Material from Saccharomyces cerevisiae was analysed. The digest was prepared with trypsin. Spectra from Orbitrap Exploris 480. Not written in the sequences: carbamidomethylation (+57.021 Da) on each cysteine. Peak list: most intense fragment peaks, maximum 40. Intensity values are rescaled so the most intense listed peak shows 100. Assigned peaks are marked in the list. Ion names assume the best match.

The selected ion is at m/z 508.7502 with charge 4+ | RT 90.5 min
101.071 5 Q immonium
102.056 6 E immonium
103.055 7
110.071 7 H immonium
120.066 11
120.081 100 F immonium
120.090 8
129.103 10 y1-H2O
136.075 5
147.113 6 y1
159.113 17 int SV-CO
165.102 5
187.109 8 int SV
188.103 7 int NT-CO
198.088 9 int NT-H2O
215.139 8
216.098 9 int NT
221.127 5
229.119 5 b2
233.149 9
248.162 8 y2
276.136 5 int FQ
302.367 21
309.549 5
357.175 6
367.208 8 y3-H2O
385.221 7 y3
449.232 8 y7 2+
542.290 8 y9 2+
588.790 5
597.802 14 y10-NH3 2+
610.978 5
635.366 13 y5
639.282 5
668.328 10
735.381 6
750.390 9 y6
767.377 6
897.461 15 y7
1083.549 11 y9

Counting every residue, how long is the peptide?
17 residues in total.

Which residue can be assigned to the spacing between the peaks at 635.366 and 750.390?
The gap amounts to 115.024; the matching residue is aspartate (D) at residue mass 115.027.

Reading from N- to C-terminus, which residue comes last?
Lysine (K)

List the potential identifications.
IDNTETFQSVFDHLHTK
Match probability: 99%
Runners-up: none found

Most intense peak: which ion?
It is F immonium at m/z 120.081: the immonium ion of phenylalanine.

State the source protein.
Glycerol-3-phosphate O-acyltransferase 2 (GPT2, P36148), residues 236 to 252.

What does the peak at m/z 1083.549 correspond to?
The peak at m/z 1083.549 belongs to y9, i.e. the last 9 residues (SVFDHLHTK), charge 1+.

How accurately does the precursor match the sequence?
Calc. m/z 508.7497, error +0.9 ppm.